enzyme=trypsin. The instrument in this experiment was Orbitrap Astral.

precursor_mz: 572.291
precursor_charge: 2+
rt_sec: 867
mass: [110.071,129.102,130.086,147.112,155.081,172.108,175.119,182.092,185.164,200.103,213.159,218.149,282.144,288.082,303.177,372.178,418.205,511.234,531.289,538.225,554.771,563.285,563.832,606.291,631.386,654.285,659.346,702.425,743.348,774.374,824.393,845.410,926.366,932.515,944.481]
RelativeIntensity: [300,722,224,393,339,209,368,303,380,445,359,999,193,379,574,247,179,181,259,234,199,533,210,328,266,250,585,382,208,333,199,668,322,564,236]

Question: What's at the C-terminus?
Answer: Arginine (R).

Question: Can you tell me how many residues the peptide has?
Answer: The peptide is 10 residues long.

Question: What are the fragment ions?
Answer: 175.119 = y1+ +R, 303.177 = y2+ +Q, 418.205 = y3+ +D, 531.289 = y4+ +L, 659.346 = y5+ +Q, 774.374 = y6+ +D, 845.410 = y7+ +A, 944.481 = y8+ +V, 200.103 = b2+ +QA, 182.092 = b2-H2O+, 282.144 = b3-NH3+, 172.108 = a2+, 563.285 = precursor-H2O++

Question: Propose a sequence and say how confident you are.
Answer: QAVADQLDQR (high)

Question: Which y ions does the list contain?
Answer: y1, y2, y3, y4, y5, y6, y7 and y8.